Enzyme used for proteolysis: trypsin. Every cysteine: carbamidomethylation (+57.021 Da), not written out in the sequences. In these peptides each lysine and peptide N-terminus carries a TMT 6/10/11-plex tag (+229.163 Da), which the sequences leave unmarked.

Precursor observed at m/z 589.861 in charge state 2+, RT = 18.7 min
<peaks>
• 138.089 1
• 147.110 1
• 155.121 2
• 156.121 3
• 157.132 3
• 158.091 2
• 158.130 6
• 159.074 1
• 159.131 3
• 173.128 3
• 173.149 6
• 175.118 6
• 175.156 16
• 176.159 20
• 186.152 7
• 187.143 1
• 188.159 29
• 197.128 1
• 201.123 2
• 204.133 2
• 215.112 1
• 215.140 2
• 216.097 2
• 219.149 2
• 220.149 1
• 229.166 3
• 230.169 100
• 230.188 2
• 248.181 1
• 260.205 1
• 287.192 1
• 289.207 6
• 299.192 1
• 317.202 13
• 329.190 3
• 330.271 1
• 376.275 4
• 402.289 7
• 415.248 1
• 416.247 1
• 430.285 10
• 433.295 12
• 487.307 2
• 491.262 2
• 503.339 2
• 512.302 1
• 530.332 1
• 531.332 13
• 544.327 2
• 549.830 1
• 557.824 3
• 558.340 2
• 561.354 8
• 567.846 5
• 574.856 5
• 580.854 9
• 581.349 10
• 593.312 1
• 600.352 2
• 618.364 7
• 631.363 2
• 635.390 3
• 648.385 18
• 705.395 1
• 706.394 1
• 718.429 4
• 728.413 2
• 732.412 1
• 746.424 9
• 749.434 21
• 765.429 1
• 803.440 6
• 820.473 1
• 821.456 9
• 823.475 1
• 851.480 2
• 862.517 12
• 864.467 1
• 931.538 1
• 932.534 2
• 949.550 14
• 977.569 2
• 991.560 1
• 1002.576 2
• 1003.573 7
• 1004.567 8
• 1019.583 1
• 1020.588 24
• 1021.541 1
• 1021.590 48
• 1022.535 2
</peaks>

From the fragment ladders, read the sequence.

In neutral form, the 2+ precursor at m/z 589.861 has a mass of 1177.707 Da.

y ions in order from the C-terminus, measured from water plus a proton (19.018):
y1 376.275: +357.257 = K(+229.16)
y2 433.295: +57.020 = G
y3 561.354: +128.059 = Q
y4 648.385: +87.031 = S
y5 749.434: +101.049 = T
y6 862.517: +113.083 = L/I
Subtract the last y ion from the whole peptide (MH+): 316.20 = S with the terminal +229.16

Here is the b series, read from the N-terminus and starting from a proton (1.007):
b1 317.202: +316.195 = S with the terminal +229.16
b2 430.285: +113.083 = L/I
b3 531.332: +101.047 = T
b4 618.364: +87.032 = S
b5 746.424: +128.060 = Q
b6 803.440: +57.016 = G
From the final b ion to the full peptide (MH+, water subtracted): 357.26 = K(+229.16)

The matched peptide is SLTSQGK, calculated mass 1177.707 Da. Telling L from I takes more than these masses.

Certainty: very high
Fragment annotation:
376.28  y1
433.30  y2
561.35  y3
648.39  y4
749.43  y5
862.52  y6
317.20  b1
430.29  b2
531.33  b3
618.36  b4
746.42  b5
803.44  b6
544.33  y3-NH3
631.36  y4-NH3
732.41  y5-NH3
600.35  b4-H2O
728.41  b5-H2O
289.21  a1
402.29  a2
503.34  a3
718.43  a5
580.85  p-H2O^2
581.35  p-NH3^2
230.17  whole tag